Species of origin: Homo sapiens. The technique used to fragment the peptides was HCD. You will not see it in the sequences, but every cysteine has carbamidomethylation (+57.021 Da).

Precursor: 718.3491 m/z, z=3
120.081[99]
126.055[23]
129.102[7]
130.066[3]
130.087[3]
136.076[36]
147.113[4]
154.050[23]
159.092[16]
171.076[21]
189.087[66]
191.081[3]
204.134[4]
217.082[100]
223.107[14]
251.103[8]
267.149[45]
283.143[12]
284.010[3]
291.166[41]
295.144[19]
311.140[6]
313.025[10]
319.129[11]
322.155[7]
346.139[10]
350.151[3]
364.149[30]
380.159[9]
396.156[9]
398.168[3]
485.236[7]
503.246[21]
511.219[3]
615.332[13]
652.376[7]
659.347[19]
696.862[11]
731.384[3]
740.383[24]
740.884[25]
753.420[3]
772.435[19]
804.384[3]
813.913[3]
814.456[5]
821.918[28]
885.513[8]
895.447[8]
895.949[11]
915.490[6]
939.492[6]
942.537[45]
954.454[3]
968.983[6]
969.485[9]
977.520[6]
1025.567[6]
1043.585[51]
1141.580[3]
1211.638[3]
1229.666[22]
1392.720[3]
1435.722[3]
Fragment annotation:
m/z 147.113: y1
m/z 204.134: y2
m/z 291.166: y3
m/z 503.246: y5
m/z 659.347: y6
m/z 772.435: y7
m/z 885.513: y8
m/z 942.537: y9
m/z 1043.585: y10
m/z 1229.666: y11
m/z 615.332: y11²⁺
m/z 1392.720: y12
m/z 696.862: y12²⁺
m/z 740.383: y13²⁺
m/z 821.918: y14²⁺
m/z 895.447: y15²⁺
m/z 968.983: y16²⁺
m/z 217.082: b2
m/z 364.149: b3
m/z 511.219: b4
m/z 129.102: y1-H2O
m/z 130.087: y1-NH3
m/z 485.236: y5-H2O
m/z 1025.567: y10-H2O
m/z 731.384: y13-H2O²⁺
m/z 346.139: b3-H2O
m/z 189.087: a2
m/z 223.107: int YS-CO
m/z 251.103: int YS
m/z 267.149: int FF-CO
m/z 283.143: int FY-CO
m/z 295.144: int FF
m/z 311.140: int FY
m/z 322.155: int YW-CO
m/z 350.151: int YW
m/z 380.159: int FYS-H2O
m/z 398.168: int FYS
m/z 120.081: Imm-F
m/z 136.076: Imm-Y
m/z 159.092: Imm-W
m/z 740.884: y13²⁺ 13C
m/z 895.949: y15²⁺ 13C
m/z 969.485: y16²⁺ 13C
Leading candidate: SEFFYSYWTGLLRPDSGK
Certainty: 99%
Alternatives: none close
Mods: none
Chemical formula: C102H141N23O29
Mass error: -0.5 ppm
Bond coverage: 15 of 17
Protein: C-type lectin domain family 1 member A (CLEC1A, Q8NC01)
Protein positions: 190-207